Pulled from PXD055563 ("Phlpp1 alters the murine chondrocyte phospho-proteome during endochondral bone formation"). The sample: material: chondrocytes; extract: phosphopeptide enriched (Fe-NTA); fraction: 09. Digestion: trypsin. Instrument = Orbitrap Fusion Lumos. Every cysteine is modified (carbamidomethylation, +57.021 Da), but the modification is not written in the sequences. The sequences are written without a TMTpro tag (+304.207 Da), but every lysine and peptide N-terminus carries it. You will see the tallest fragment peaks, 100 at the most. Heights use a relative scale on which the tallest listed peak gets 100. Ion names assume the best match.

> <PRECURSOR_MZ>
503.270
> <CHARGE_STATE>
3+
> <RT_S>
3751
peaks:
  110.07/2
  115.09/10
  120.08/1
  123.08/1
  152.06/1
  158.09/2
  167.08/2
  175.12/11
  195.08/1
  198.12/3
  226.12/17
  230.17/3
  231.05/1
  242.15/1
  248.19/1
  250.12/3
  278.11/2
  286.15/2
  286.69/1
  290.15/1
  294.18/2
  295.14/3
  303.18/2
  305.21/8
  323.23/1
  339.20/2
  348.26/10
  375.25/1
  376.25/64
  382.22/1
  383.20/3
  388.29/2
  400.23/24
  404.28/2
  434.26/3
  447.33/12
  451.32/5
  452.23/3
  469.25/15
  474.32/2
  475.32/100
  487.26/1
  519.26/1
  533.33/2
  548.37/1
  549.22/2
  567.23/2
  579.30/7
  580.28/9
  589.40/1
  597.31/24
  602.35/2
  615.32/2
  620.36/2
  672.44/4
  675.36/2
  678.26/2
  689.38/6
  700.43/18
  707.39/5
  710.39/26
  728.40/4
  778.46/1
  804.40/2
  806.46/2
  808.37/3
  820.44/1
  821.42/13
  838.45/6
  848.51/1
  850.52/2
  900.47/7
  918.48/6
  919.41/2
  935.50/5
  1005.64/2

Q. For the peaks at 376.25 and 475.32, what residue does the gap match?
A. The residue matching the gap of 99.07 is valine (V), residue mass 99.07.

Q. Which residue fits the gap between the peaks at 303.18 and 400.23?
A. Between the peaks lies a gap of 97.05, matching proline (P), for which the residue mass is 97.05.

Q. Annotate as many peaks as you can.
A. 175.12 (y1), 303.18 (y2), 400.23 (y3), 567.23 (y4), 808.37 (y6), 376.25 (b1), 475.32 (b2), 700.43 (b4), 158.09 (y1-NH3), 286.15 (y2-NH3), 382.22 (y3-H2O), 383.20 (y3-NH3), 469.25 (y4-H3PO4), 549.22 (y4-H2O), 597.31 (y5-H3PO4), 678.26 (y5-NH3), 710.39 (y6-H3PO4), 838.45 (y7-H3PO4), 919.41 (y7-NH3), 935.50 (y8-H3PO4), 348.26 (a1), 447.33 (a2), 672.44 (a4), 198.12 (PQ-CO internal), 226.12 (PQ internal), 242.15 (QL internal), 339.20 (PQL internal), 305.21 (tag ion)

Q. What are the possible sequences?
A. {"AVPQLQS[Phospho]PQR": "99%"}

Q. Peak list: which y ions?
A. y1, y2, y3, y4 and y6.